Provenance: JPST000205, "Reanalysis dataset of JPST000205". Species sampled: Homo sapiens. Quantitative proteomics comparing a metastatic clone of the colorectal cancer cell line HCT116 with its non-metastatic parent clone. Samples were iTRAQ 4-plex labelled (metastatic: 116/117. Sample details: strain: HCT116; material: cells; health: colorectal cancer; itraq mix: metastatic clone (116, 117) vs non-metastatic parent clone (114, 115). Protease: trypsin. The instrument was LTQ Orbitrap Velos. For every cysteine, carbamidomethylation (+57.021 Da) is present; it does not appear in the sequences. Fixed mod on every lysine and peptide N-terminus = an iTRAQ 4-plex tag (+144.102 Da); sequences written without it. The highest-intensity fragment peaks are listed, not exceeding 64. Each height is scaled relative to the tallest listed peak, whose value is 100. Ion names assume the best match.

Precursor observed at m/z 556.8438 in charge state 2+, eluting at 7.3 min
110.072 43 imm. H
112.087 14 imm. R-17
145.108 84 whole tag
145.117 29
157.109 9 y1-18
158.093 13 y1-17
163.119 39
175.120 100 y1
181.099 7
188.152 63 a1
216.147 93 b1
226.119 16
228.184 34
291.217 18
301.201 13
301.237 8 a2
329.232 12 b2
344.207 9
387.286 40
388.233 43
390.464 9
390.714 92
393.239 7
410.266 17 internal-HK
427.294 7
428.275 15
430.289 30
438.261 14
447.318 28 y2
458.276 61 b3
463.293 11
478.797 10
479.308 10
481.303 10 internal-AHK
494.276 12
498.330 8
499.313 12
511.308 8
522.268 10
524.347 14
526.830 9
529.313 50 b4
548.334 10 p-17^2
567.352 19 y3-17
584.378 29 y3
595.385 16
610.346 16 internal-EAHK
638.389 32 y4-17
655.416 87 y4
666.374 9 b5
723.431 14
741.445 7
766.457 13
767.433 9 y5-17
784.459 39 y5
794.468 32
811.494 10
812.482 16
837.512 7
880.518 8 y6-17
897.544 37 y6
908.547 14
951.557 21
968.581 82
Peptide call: ALEAHKR
Assignment confidence: secure, 99%
Modified residues: only the fixed ones
Molecular formula: C43[13C]6H85N15[15N]2O12
Calculated mass: 1111.6706 Da
Precursor mass error: +2.2 ppm
Explained intensity: 54%
Bonds covered: 6 of 6
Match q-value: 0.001
Observed mass: 1111.673 Da
Order not shown by the fragments: none